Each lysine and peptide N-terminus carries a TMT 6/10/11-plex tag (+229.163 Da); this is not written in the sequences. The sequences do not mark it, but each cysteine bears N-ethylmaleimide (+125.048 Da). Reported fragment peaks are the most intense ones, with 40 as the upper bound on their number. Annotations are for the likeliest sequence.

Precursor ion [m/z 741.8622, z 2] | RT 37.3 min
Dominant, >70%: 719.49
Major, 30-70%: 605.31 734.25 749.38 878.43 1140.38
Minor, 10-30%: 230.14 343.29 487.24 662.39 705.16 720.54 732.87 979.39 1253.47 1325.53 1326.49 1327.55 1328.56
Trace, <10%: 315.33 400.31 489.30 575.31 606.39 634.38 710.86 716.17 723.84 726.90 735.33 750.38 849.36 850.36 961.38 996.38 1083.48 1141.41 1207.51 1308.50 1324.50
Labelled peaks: y4+ (605.31), y5+ +E (734.25), y6+ +D (849.36), y7+ +F (996.38), y8+ +S (1083.48), y9+ +G (1140.38), b1+ +I (343.29), b2+ +G (400.31), b3+ +S (487.24), b4+ +F (634.38), b5+ +D (749.38), b6+ +E (878.43), b8+ +TC (1207.51), b9+ +T (1308.50), b7-H2O+ (961.38), a1+ (315.33), a6+ (850.36), b7+ or y7-NH3+ (979.39), prec-H2O++ (732.87), y5+ isotope (735.33), b5+ isotope (750.38), y9+ isotope (1141.41)
Rank 1: IGSFDETCTR
Posterior probability: 0.99
Formula: C60[13C]4H100N15[15N]O22S
Error: +5.1 ppm
Matched intensity: 56%
Bonds covered: 8 of 9
Residues the ladder does not order: T7-C8

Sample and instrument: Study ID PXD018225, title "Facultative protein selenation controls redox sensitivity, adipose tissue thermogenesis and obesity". The biological source of the sample is Mus musculus. Proteolytic enzyme: trypsin. Instrument used: LTQ Orbitrap Velos. Fragmentation used: CID. Low-resolution MS/MS; allow 0.5 m/z on fragment masses.